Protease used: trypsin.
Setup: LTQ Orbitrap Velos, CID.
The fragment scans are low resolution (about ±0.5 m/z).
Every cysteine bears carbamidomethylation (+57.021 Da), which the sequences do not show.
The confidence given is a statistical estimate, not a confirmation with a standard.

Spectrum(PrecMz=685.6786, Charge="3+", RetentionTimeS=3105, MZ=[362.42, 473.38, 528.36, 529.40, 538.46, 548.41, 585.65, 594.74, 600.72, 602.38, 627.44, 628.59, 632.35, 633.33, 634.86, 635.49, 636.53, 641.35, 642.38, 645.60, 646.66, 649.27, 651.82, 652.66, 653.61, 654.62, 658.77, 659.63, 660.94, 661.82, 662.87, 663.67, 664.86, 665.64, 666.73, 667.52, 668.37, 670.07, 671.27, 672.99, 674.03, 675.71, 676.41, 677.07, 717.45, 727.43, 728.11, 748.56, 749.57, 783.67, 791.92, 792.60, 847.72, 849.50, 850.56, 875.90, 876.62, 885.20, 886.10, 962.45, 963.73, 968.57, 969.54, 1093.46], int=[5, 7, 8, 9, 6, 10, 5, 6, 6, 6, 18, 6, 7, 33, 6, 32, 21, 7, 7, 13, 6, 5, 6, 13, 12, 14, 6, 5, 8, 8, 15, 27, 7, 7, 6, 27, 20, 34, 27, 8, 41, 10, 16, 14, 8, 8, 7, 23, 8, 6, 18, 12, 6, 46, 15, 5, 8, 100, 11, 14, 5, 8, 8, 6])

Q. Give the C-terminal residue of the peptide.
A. K = lysine.

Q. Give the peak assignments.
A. y_3 +SKK 362.42, y_5 +AD 548.41, y_6 +S 635.49, y_7 +I 748.56, y_8 +T 849.50, y_9 +L 962.45, y_13 2+ 670.07, y_14 2+ +D 727.43, y_15 2+ +E 791.92, y_16 2+ +W 885.20, y_17 3+ +K 633.33, b_4 473.38, b_5 +E 602.38, b_6 +D 717.45, b_10 1093.46, b_12 2+ +LT 654.62, b_16 2+ 847.72, y_13-H2O 2+ 660.94, b_12-H2O 2+ 645.60, y_7 isotope 749.57, y_8 isotope 850.56

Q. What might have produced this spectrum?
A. TGKWEDSTSTLTISADSKK (very high)